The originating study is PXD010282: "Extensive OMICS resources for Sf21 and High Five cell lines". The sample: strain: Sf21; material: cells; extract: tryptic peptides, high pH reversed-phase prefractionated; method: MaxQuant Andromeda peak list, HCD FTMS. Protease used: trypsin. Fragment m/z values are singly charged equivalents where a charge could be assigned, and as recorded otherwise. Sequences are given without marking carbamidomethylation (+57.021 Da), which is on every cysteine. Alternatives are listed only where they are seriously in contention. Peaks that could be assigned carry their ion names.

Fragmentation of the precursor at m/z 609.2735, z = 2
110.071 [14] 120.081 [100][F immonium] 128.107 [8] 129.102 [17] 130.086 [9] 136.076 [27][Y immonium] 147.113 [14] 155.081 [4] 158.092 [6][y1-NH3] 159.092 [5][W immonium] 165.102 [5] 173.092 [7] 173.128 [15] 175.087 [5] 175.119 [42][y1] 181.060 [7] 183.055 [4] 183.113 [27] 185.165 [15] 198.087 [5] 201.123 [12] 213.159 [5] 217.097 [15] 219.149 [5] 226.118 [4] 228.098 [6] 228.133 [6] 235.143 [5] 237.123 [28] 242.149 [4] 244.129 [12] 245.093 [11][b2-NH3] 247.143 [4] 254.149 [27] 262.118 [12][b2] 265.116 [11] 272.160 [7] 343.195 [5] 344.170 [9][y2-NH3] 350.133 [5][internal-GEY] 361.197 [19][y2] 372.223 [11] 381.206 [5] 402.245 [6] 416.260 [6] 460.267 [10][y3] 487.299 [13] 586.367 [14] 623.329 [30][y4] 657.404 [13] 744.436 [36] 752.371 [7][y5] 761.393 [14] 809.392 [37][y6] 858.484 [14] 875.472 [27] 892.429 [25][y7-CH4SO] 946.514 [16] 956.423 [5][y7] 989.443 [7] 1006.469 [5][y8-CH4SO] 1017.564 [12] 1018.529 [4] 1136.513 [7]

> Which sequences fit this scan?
{"FNM(+15.99)GEYVWR": "99%"}